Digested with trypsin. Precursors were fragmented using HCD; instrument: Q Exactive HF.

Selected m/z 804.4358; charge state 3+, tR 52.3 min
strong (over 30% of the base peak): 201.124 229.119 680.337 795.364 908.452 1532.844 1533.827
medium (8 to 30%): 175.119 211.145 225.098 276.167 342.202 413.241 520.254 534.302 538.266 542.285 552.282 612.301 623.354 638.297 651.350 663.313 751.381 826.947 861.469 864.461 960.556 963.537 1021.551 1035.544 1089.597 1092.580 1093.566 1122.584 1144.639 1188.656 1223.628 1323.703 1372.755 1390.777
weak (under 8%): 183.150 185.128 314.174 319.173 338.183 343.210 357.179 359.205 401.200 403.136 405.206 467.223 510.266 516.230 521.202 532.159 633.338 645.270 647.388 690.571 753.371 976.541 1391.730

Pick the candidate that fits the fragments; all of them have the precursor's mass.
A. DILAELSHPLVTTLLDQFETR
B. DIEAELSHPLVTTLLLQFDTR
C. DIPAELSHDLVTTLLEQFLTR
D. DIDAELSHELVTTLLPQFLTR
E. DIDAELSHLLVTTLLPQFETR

The peptide is DILAELSHPLVTTLLDQFETR (A).

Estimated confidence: firm, 99%
Peak labels: a2 (201.124), y6 (795.364), y7 (908.452), b2 (229.119), y5 (680.337), y13 (1532.844), b3 (342.202), y2 (276.167), y10 (1223.628), y9 (1122.584), y4 (552.282), y18++ (1035.544), b4 (413.241), b13-H2O (1372.755), y5-NH3 (663.313), b10 (1089.597), y1 (175.119), b13 (1390.777), b5 (542.285), b11 (1188.656), y14-NH3++ (826.947), internal PL (211.145), internal SH (225.098), internal LAE (314.174), y3 (405.206), internal ELSH (467.223), internal LSH (338.183), internal LDQ (357.179), internal PL-CO (183.150), internal LA (185.128)